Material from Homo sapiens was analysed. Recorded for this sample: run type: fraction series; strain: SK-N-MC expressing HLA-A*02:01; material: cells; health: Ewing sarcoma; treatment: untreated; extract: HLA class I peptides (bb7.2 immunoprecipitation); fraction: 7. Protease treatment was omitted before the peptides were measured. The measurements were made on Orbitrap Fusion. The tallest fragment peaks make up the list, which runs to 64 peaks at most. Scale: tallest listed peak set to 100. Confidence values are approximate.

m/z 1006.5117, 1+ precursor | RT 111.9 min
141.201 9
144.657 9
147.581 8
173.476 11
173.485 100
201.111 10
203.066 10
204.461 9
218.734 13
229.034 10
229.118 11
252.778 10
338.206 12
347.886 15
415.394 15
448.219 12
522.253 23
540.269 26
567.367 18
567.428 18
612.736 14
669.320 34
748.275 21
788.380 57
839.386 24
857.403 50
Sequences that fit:
* (-17.03)-QLIDSFTSI [0.90]
Modifications: cyclisation to pyroglutamate on the N-terminus; Molecular formula: C46H71N9O16; Calculated monoisotopic mass: 1005.5019 Da; Species: Homo sapiens; Observed mass: 1005.504 Da; Order not shown by the fragments: Q1-I3, D4-S5, F6-T7, S8-I9
Ion assignments:
| m/z | ion |
|---|---|
| 669.320 | y6 |
| 338.206 | b3 |
| 540.269 | b5 |
| 788.380 | b7 |
| 522.253 | b5-H2O |
| 857.403 | b8-H2O |